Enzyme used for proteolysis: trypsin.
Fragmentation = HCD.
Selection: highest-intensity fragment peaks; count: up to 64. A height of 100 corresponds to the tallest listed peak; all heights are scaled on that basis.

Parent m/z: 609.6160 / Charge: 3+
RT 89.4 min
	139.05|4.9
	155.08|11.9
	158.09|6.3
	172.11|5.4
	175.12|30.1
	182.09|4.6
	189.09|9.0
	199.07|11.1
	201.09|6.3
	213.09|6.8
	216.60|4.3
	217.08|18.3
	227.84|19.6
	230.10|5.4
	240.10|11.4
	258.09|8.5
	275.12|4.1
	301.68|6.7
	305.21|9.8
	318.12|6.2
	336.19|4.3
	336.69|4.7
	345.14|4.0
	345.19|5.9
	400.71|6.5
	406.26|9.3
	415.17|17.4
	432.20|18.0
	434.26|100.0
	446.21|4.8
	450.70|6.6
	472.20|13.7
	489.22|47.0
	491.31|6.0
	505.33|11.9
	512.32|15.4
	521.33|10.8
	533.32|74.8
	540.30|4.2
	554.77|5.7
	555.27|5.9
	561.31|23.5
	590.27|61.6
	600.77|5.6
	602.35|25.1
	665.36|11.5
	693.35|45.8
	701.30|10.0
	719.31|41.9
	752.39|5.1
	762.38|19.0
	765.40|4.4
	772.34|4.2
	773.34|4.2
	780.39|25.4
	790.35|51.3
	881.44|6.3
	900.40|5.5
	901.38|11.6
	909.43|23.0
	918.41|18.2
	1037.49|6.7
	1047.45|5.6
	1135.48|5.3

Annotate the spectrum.
175.12 (y1 +R) | 432.20 (y3 +PC[Carbamidomethyl]) | 216.60 (y3 2+) | 489.22 (y4 +G) | 590.27 (y5 +T) | 719.31 (y6 +E) | 790.35 (y7 +A) | 918.41 (y8 +Q) | 1047.45 (y9 +E) | 434.26 (b1 +[TMTpro]-E) | 533.32 (b2 +V) | 693.35 (b3 +C[Carbamidomethyl]) | 780.39 (b4 +S) | 909.43 (b5 +E) | 1037.49 (b6 +Q) | 158.09 (y1-NH3) | 318.12 (y2-NH3) | 415.17 (y3-NH3) | 472.20 (y4-NH3) | 701.30 (y6-H2O) | 772.34 (y7-H2O) | 900.40 (y8-H2O) | 901.38 (y8-NH3) | 450.70 (y8-H2O 2+) | 762.38 (b4-H2O) | 406.26 (a1) | 505.33 (a2) | 665.36 (a3) | 752.39 (a4) | 881.44 (a5) | 155.08 (internal-GP) | 189.09 (internal-SE-CO) | 199.07 (internal-SE-H2O) | 201.09 (internal-AE) | 217.08 (internal-SE) | 230.10 (internal-PC[Carbamidomethyl]-CO) | 258.09 (internal-PC[Carbamidomethyl]) | 345.14 (internal-SEQ) | 305.21 (intact tag) | 773.34 (y7-H2O 13C)

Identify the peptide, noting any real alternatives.
[TMTpro]-EVC[Carbamidomethyl]SEQAETGPC[Carbamidomethyl]R
Conf.: 99%
Also possible: -

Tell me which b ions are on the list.
b1, b2, b3, b4, b5 and b6.